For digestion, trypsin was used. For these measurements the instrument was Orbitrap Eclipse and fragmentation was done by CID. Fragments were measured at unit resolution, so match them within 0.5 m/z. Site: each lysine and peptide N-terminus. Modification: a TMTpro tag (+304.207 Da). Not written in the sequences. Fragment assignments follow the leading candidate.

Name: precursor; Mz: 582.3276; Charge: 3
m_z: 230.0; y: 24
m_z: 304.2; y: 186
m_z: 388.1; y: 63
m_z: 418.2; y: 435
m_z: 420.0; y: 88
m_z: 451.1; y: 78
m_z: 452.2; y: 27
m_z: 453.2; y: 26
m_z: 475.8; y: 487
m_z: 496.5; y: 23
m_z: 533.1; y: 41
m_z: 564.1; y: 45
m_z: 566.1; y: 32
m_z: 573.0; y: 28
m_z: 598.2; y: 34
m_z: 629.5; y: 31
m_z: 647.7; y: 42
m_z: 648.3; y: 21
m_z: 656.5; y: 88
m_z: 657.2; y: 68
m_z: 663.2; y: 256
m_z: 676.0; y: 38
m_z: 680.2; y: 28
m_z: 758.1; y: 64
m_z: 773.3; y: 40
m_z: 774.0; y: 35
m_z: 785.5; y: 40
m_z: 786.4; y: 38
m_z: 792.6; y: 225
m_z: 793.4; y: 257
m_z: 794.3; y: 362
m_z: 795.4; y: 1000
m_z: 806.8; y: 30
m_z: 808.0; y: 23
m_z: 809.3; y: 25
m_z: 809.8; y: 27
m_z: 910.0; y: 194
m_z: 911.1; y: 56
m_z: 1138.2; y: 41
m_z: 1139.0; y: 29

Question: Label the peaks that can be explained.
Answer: 451.1 (y1 +K); 304.2 (y2²⁺ +R); 418.2 (y4²⁺ +ID); 475.8 (y5²⁺ +D); 663.2 (y8²⁺ +IFD); 420.0 (b1 +D); 680.2 (b3 +IF); 795.4 (b4 +D); 910.0 (b5 +D); 1138.2 (b7 +ID); 647.7 (b8²⁺ +R); 452.2 (y1 isotope); 911.1 (b5 isotope)

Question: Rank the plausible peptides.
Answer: DIFDDIDRK
P(correct): 0.99
Could also be: none found